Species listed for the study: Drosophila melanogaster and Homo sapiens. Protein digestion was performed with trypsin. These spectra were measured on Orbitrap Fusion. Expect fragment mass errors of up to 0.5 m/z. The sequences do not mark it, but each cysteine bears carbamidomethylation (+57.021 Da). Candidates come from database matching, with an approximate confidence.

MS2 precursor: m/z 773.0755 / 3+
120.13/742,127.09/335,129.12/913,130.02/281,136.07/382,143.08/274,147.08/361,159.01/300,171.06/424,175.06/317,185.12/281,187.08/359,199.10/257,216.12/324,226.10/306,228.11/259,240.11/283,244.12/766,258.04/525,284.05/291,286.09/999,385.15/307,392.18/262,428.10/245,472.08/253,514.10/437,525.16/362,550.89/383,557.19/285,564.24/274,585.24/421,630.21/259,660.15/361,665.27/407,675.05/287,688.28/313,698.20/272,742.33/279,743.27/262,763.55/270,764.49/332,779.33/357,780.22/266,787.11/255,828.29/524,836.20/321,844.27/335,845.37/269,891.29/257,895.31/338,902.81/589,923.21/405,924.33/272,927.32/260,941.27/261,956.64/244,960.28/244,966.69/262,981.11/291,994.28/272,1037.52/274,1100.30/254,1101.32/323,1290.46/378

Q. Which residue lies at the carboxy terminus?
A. Lysine, symbol K.

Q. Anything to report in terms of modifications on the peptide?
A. None.

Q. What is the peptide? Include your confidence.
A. VWVKPSFEQQFLYGNHIPK, probability 99%

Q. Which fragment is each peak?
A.
147.08 → y1+ +K
244.12 → y2+ +P
665.27 → y6+
828.29 → y7+ +Y
902.81 → y15++
286.09 → b2+ +VW
385.15 → b3+ +V
844.27 → b7+
981.11 → b16++
1037.52 → b17++ +I
129.12 → y1-H2O+
226.10 → y2-H2O+
258.04 → a2+
120.13 → imm(F)
136.07 → imm(Y)
159.01 → imm(W)

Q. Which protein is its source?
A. 60S ribosome subunit biogenesis protein NIP7 homolog (anon-WO0118547.410, Q9VC28, Drosophila melanogaster), residues 97 to 115.

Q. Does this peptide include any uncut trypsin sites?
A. No site was missed.